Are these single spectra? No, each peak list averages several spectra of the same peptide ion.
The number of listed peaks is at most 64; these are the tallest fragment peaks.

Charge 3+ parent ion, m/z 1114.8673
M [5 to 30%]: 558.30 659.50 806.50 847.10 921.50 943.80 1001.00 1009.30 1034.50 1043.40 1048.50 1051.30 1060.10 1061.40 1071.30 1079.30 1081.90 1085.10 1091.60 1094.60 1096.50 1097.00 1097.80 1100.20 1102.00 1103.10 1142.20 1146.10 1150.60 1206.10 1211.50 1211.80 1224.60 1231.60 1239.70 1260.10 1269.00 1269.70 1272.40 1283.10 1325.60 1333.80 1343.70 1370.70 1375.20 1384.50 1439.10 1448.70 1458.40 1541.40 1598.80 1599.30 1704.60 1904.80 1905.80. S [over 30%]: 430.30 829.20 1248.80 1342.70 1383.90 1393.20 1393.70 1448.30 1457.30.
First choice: Q[-17.0265]YVEGSSIPVPTHYYSIITSCLDFTQPADK
Confidence: 0.99
Mods: cyclisation to pyroglutamate on Q1 | Molecular formula: C152H224N34O49S | Explained intensity: 54% | Backbone bonds with an ion: 14 of 29 | Source protein: Autotaxin (Enpp2, Q64610) | Residues whose order the peaks leave open: Q1-I8, P9-V10, T12-I17, S20-C21, P27-A28
Fragment matches: 1393.20 b(25)++; 1457.30 b(26)++; 1342.70 b(24)++; 430.30 y(4); 1448.30 b(26)-H2O++; 1248.80 y(22)++; 1598.80 b(29)++; 1094.60 b(20)-H2O++; 1904.80 b(17); 921.50 y(8); 1060.10 b(19)++; 1211.50 b(22)++; 1102.00 y(19)++; 1269.00 b(23)++; 1146.10 b(21)-H2O++; 1541.40 b(28)++; 558.30 y(5); 806.50 y(7); 1239.70 y(22)-H2O++; 1333.80 b(24)-H2O++; 659.50 y(6); 1224.60 y(11); 1325.60 y(12); 1150.60 y(20)++; 1034.50 y(9); 1260.10 b(23)-H2O++; 1051.30 b(19)-H2O++ or y(18)++; 1905.80 b(17) 13C

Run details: The biological source of the sample is Rattus norvegicus. Fragmentation was carried out by CID. Fragment tolerance: 0.5 m/z.